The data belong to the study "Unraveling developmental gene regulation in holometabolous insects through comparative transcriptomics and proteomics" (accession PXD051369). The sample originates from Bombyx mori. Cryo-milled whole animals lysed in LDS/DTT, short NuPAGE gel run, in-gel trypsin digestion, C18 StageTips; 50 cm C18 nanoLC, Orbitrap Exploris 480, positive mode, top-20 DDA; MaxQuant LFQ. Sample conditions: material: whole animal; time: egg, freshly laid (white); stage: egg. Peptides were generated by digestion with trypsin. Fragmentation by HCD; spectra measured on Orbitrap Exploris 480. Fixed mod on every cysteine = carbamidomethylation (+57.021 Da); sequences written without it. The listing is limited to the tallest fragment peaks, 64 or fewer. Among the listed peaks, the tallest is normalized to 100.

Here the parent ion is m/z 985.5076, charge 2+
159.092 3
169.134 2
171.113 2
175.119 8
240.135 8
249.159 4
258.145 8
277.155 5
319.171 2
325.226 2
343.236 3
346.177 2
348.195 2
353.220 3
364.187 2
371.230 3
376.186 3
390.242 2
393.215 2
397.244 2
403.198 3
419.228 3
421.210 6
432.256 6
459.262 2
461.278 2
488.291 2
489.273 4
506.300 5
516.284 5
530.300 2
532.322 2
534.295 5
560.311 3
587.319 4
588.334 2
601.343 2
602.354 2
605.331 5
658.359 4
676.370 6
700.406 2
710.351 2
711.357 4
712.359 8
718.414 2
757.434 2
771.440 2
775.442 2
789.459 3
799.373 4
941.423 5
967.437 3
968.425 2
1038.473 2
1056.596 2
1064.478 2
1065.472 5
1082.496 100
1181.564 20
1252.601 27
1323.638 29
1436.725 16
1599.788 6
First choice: IGSLYLAAVPGEFTTMSGR
P(correct): 99%
Close rivals: none in contention
Mods: none
Calculated monoisotopic mass: 1968.9979 Da
Precursor mass error: +1.4 ppm
Matched intensity: 77%
Cleavages seen: 11 of 18
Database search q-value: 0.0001
Neutral mass: 1969.001 Da
Residues the ladder does not order: I1-G2, P10-E12, F13-M16, S17-G18
Fragment assignments:
y1 175.119
y3 319.171
y7 799.373
y10 1082.496
y11 1181.564
y12 1252.601
y13 1323.638
y14 1436.725
y15 1599.788
b2 171.113
b3 258.145
b4 371.230
b5 534.295
b7 718.414
b8 789.459
y9-18 967.437
y10-18 1064.478
y10-17 1065.472
y14-17^2+ 710.351
b3-18 240.135
b4-18 353.220
b5-18 516.284
b7-18 700.406
b8-18 771.440
a4 343.236
a5 506.300
int. LY-28 249.159
int. LY 277.155
int. SLY-18 346.177
int. YLA 348.195
int. SLY 364.187
int. LYL 390.242
int. YLAA 419.228
int. GSLY 421.210
int. LYLA 461.278